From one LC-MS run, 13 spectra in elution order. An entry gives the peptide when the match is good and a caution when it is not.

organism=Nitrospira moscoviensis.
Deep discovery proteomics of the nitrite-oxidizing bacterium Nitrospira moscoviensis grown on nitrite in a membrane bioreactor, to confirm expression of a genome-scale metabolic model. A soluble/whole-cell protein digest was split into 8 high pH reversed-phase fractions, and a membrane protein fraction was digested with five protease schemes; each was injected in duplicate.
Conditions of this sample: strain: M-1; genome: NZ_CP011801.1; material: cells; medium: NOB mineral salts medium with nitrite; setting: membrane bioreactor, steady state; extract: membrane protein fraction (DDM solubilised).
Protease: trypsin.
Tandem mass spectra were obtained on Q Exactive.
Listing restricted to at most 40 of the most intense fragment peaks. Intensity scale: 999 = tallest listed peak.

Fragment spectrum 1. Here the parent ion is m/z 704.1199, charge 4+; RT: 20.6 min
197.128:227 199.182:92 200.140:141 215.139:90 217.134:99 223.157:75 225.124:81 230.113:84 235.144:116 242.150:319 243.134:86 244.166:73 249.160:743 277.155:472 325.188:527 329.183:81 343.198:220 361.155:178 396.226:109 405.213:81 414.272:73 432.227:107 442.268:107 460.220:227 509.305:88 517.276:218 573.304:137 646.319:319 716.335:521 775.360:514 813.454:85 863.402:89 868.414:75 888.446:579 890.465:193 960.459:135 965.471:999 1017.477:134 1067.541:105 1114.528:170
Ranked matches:
- IQYVKPAGRDVLKDDPGPFPSNNER isolated at M+1: probable
Theoretical neutral mass: 2811.4304 Da | Measured neutral mass: 2812.450 Da (M+1 peak) | Order not fixed by the main ion series: I1-Q2, V4-D15, P20-R25
Ion assignments: 716.335 (y_6), 242.150 (b_2), 1114.528 (y_10), 960.459 (y_8), 1017.477 (y_9), 863.402 (y_7), 225.124 (b_2-NH3), 405.213 (b_3)

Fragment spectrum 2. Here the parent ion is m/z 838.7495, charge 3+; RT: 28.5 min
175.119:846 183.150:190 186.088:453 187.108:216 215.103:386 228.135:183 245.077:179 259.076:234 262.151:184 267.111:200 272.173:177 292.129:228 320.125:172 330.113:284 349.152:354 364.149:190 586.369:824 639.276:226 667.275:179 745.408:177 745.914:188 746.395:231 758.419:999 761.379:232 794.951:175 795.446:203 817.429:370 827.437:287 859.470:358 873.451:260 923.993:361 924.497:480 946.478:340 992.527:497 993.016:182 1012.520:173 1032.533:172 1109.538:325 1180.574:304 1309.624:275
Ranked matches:
- VDEGEHEEVLAYLRN[Deamidated]GDGVALAR isolated at M+1: favoured
Measured neutral mass: 2513.227 Da (M+1 peak)
Ion assignments: 758.419 (y_8), 175.119 (y_1), 586.369 (y_6), 992.527 (y_18^2+), 924.497 (y_17^2+ iso1), 215.103 (b_2), 923.993 (y_17^2+), 859.470 (y_16^2+), 873.451 (y_9), 639.276 (a_6), 187.108 (a_2), 795.446 (y_15^2+ iso1), 267.111 (internal EH), 745.914 (y_14^2+ iso1), 228.135 (internal GVA), 245.077 (internal DE), 667.275 (b_6), 745.408 (y_14^2+), 794.951 (y_15^2+), 1012.520 (y_10-NH3)

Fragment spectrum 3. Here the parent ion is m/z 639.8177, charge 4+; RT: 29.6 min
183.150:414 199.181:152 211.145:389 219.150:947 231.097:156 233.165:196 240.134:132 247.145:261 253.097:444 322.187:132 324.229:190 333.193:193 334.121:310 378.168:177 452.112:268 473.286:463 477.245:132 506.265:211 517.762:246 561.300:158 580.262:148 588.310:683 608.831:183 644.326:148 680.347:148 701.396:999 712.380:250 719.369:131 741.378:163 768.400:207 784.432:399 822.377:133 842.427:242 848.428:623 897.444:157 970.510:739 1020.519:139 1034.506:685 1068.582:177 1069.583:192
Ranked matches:
- VR[Deamidated]ADKNVNAGFNAATEEYVDMIK: outside chance
- VRADKN[Deamidated]VNAGFNAATEEYVDMIK: outside chance
Measured neutral mass: 2555.242 Da
Ion assignments (first sequence): 588.310 (y_5-NH3), 784.432 (b_7), 506.265 (y_4), 768.400 (y_6), 897.444 (y_7), 644.326 (b_12^2+), 477.245 (b_14^3+), 240.134 (b_2-NH3)

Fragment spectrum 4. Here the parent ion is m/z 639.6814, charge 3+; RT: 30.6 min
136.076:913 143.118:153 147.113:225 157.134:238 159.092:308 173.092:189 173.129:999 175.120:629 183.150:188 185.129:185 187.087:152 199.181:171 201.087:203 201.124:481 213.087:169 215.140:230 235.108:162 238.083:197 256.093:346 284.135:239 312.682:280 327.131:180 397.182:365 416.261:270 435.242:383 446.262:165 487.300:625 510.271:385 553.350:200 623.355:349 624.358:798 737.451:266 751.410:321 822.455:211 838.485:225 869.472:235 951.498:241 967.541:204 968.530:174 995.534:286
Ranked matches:
- [Formyl]-RPDLLQAEQTLHAAVAR: favoured
Measured neutral mass: 1916.022 Da
Ion assignments: 624.358 (y_6), 175.120 (y_1), 487.300 (y_5), 510.271 (b_4), 397.182 (b_3), 623.355 (b_5), 751.410 (b_6), 312.682 (y_6^2+), 416.261 (y_4), 737.451 (y_7), 951.498 (b_8), 838.485 (y_8), 822.455 (b_7)

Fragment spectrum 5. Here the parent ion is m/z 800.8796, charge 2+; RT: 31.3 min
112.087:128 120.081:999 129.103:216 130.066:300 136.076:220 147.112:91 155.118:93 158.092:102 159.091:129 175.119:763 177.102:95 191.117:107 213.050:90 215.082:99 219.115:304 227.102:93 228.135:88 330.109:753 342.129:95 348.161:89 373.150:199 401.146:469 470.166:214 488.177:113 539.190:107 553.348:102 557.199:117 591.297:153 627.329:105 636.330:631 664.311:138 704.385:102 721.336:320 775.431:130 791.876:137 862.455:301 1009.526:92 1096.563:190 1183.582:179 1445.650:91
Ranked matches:
- [Formyl]-WDASSFSAINYRR: uncertain
Measured neutral mass: 1599.745 Da
Ion assignments: 120.081 (immonium F), 175.119 (y_1), 330.109 (b_2), 636.330 (y_11^2+), 401.146 (b_3), 862.455 (y_7-NH3), 136.076 (immonium Y), 470.166 (b_4-H2O), 373.150 (a_3), 1096.563 (y_9-NH3), 1183.582 (y_10-NH3), 591.297 (y_4-NH3), 791.876 (p-H2O^2+), 159.091 (immonium W), 112.087 (immonium R-NH3), 557.199 (b_5-H2O), 488.177 (b_4), 627.329 (y_11-H2O^2+), 704.385 (y_5-NH3), 158.092 (y_1-NH3), 215.082 (b_1), 1009.526 (y_8-NH3), 228.135 (internal IN)

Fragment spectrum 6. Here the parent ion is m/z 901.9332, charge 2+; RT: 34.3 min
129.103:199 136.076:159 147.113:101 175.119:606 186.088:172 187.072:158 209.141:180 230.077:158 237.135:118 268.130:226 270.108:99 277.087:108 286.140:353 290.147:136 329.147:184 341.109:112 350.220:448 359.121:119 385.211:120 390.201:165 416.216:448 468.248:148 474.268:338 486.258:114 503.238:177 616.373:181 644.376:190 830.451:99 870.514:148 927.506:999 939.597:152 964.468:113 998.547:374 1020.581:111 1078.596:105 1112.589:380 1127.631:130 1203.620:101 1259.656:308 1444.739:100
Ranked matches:
- GN[Deamidated]GEGQFNAPWGIAIDR: probable
Theoretical neutral mass: 1801.8384 Da | Measured neutral mass: 1801.852 Da | Order not fixed by the main ion series: G1-G3, G5-Q6, G12-I13, A14-I15
Ion assignments: 927.506 (y_8), 175.119 (y_1), 1112.589 (y_10), 998.547 (y_9), 474.268 (y_4), 1259.656 (y_11), 644.376 (y_6), 186.088 (internal GQ), 230.077 (b_3), 187.072 (internal GE), 290.147 (y_2), 359.121 (b_4), 341.109 (b_4-H2O), 1444.739 (y_13), 830.451 (y_7)

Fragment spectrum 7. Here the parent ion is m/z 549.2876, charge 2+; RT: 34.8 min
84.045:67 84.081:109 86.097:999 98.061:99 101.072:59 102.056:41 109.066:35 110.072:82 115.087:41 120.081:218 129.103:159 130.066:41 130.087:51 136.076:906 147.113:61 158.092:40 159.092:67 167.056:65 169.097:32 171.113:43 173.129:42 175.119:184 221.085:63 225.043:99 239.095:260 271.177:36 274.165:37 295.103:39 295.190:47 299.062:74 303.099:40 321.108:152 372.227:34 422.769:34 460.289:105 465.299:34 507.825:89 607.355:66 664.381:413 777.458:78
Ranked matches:
- [Formyl]-EYLGFATIR: probable
Theoretical neutral mass: 1096.5553 Da | Measured neutral mass: 1096.561 Da | Order not fixed by the main ion series: E1-Y2, A6-I8
Ion assignments: 86.097 (immonium L/I), 136.076 (immonium Y), 664.381 (y_6), 120.081 (immonium F), 175.119 (y_1), 321.108 (b_2), 460.289 (y_4), 777.458 (y_7), 84.045 (immonium E-H2O), 607.355 (y_5), 171.113 (internal LG), 102.056 (immonium E), 158.092 (y_1-NH3), 303.099 (b_2-H2O), 271.177 (y_2-NH3), 372.227 (y_3-NH3)

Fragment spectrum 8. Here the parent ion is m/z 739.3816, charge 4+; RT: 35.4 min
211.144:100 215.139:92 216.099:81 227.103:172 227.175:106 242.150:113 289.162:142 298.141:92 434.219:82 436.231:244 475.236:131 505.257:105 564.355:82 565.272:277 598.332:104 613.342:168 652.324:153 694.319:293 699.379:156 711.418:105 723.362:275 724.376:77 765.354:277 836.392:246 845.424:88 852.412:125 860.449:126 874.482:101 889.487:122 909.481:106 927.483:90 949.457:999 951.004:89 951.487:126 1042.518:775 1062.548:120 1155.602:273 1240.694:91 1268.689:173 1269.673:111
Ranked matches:
- LILSHFYPLAERYDVTAQAAEEFGGR isolated at M+1: probable
Theoretical neutral mass: 2952.4770 Da | Measured neutral mass: 2953.497 Da (M+1 peak) | Order not fixed by the main ion series: L3-H5, P8-V15, T16-Q18, G24-R26
Ion assignments: 694.319 (y_6), 565.272 (y_5), 765.354 (y_7), 836.392 (y_8), 436.231 (y_4), 289.162 (y_3), 951.487 (b_16-NH3^2+), 909.481 (b_15^2+), 227.175 (b_2), 711.418 (b_6), 874.482 (b_7), 951.004 (b_16-H2O^2+), 564.355 (b_5)

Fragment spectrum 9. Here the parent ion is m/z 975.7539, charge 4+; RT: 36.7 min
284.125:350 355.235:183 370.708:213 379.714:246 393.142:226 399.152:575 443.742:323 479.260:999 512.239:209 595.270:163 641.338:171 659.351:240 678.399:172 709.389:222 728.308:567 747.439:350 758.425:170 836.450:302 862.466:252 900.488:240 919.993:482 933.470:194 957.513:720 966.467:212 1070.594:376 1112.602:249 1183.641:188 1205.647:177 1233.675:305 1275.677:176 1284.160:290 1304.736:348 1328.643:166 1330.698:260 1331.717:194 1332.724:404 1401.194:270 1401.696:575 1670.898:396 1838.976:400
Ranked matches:
- AELQATIGSQVPFFEQSSLGGQDNLRGFGADRFIDK isolated at M+1: uncertain
Measured neutral mass: 3898.986 Da (M+1 peak)
Ion assignments: 1401.696 (y_25^2+ iso1), 1401.194 (y_25^2+), 709.389 (b_7-H2O), 933.470 (y_17^2+), 678.399 (y_5), 641.338 (y_11^2+)

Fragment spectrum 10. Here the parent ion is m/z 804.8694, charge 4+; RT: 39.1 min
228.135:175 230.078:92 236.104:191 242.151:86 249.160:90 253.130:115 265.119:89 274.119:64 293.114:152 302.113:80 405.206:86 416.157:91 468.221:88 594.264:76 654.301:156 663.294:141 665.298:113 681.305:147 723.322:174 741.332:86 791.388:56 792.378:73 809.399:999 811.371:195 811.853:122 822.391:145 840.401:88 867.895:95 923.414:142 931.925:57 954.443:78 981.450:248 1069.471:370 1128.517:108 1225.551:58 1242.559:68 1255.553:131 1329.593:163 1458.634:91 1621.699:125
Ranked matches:
- VH[Oxidation]SQWSVNDWVQIYESNFGDPYRMDK: favoured
Measured neutral mass: 3215.448 Da
Ion assignments: 809.399 (y_6), 1069.471 (b_9), 981.450 (y_8), 228.135 (internal VQ), 723.322 (b_6-H2O), 1329.593 (y_11), 654.301 (b_5), 293.114 (internal YE), 822.391 (b_7-H2O), 923.414 (y_15-NH3^2+), 663.294 (internal PYRMD), 1255.553 (b_10), 1621.699 (y_13), 253.130 (b_2), 665.298 (y_11^2+), 1128.517 (y_9), 867.895 (y_14^2+), 230.078 (internal ND), 416.157 (internal NDW), 1458.634 (y_12), 265.119 (internal YE-CO), 468.221 (b_4), 840.401 (b_7), 242.151 (internal QI), 741.332 (b_6), 405.206 (y_6^2+), 302.113 (internal DW), 954.443 (b_8), 792.378 (y_6-NH3), 1242.559 (y_10), 274.119 (internal WS), 931.925 (y_15^2+), 791.388 (y_6-H2O)

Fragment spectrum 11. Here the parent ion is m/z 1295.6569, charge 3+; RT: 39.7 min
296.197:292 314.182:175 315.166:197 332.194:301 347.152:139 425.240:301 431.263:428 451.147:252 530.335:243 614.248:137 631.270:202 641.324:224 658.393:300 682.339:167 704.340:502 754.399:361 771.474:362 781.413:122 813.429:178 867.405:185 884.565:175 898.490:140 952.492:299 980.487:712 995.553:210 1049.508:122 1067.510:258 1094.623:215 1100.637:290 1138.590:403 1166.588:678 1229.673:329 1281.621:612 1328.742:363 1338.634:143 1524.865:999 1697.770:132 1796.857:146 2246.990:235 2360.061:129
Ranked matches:
- VFREGDYISVN[Deamidated]GSTGNVYDGDIPVVESEIIQVVQGK isolated at M+1: probable
Theoretical neutral mass: 3882.9163 Da | Measured neutral mass: 3883.949 Da (M+1 peak) | Order not fixed by the main ion series: V1-D6, S13-N16, Y18-D21, P23-V24, S27-E28, Q34-K36
Ion assignments: 1524.865 (y_14), 980.487 (b_8), 1166.588 (b_10), 1281.621 (b_11), 704.340 (b_6), 431.263 (y_4), 1138.590 (a_10), 1328.742 (y_12), 771.474 (y_7), 1229.673 (y_11), 332.194 (y_3), 425.240 (internal DIPV), 658.393 (y_6), 952.492 (a_8), 296.197 (internal PVV), 1100.637 (y_10), 1067.510 (b_9), 451.147 (internal YDGD), 530.335 (y_5), 2246.990 (b_21), 315.166 (y_3-NH3), 867.405 (b_7), 314.182 (y_3-H2O), 884.565 (y_8), 1796.857 (b_17), 1338.634 (b_12), 1697.770 (b_16), 2360.061 (b_22), 1049.508 (b_9-H2O)

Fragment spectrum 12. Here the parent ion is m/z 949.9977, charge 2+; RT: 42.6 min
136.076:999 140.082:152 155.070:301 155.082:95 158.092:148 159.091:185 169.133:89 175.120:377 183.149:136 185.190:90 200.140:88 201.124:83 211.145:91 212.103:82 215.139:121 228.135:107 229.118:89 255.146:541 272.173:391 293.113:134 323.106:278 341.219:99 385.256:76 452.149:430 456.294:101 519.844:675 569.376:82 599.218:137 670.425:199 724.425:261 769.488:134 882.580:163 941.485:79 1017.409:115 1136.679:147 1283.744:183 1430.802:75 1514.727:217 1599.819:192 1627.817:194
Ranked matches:
- [Formyl]-MYEFFDRLVTLALPR: probable
Theoretical neutral mass: 1897.9760 Da | Measured neutral mass: 1897.981 Da | Order not fixed by the main ion series: M1-Y2, F5-D6
Ion assignments: 136.076 (immonium Y), 519.844 (y_9^2+), 255.146 (y_2-NH3), 452.149 (b_3), 272.173 (y_2), 175.120 (y_1), 323.106 (b_2), 724.425 (y_12^2+), 1514.727 (b_12), 670.425 (y_6), 1627.817 (b_13), 1599.819 (a_13), 1283.744 (y_11-NH3), 882.580 (y_8), 158.092 (y_1-NH3), 1136.679 (y_10-NH3), 599.218 (b_4), 183.149 (internal LP-CO), 769.488 (y_7), 293.113 (internal YE), 215.139 (internal TL), 1017.409 (b_7), 456.294 (y_4), 211.145 (internal LP), 201.124 (internal VT), 569.376 (y_5), 941.485 (p-NH3^2+), 385.256 (y_3), 1430.802 (y_12-NH3)

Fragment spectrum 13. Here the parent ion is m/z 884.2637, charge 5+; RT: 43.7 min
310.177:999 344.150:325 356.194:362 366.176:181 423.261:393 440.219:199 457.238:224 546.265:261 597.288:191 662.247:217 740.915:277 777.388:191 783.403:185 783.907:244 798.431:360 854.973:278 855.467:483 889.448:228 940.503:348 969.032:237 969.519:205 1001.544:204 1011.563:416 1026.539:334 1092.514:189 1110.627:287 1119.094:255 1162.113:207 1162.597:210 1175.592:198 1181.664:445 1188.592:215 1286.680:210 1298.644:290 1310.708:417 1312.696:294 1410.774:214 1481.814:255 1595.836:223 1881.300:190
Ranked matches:
- LNQTFITPIDREDIHDLASALDDILDAVEAVADRFVIYK isolated at M+2: probable
Theoretical neutral mass: 4414.2696 Da | Measured neutral mass: 4416.282 Da (M+2 peak) | Order not fixed by the main ion series: L1-Q3, F5-A18, S19-L21, D23-I24, A27-V28, A32-F35, Y38-K39
Ion assignments: 310.177 (y_2), 855.467 (y_15^2+ iso1), 1181.664 (y_10), 1310.708 (y_11), 1011.563 (y_8), 423.261 (y_3), 356.194 (b_3), 798.431 (y_14^2+), 1026.539 (y_18^2+), 1298.644 (b_35^3+), 1110.627 (y_9), 854.973 (y_15^2+), 740.915 (y_13^2+), 969.032 (y_17^2+), 457.238 (b_4), 1595.836 (y_14), 1162.113 (y_21^2+), 440.219 (b_4-NH3), 366.176 (internal DIH)